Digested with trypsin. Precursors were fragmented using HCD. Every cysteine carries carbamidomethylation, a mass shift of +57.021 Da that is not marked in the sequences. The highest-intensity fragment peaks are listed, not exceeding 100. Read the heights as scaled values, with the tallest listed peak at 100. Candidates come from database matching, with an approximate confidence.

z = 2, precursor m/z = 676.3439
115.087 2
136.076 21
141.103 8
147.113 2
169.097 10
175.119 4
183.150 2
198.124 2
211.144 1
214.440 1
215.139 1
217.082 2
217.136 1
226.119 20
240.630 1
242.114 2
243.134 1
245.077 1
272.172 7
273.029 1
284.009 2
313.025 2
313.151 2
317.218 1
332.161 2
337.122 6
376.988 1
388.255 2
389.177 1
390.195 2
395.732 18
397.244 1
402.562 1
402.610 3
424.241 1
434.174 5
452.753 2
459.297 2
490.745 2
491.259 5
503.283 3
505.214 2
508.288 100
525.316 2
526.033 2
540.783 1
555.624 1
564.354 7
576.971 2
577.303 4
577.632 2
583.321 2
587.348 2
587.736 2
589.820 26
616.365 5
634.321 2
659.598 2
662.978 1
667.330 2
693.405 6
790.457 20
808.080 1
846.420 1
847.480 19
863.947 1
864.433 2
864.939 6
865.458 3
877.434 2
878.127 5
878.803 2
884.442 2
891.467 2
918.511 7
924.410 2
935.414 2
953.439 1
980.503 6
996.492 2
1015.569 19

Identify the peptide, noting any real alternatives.
[+42.0106]-MYPAGPPAGPVPR
Est. probability: 99%

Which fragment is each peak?
136.08	imm. Y
141.10	int(PA-CO)
169.10	int(PA)
175.12	y1
226.12	int(PAG)
272.17	y2
332.16	int(YPA)
337.12	b2
395.73	y8(2+)
424.24	y9(2+)
434.17	b3
491.26	int(PAGPPA)
505.21	b4
508.29	y11(2+)
525.32	y5
589.82	y12(2+)
693.41	y7
790.46	y8
847.48	y9
918.51	y10
1015.57	y11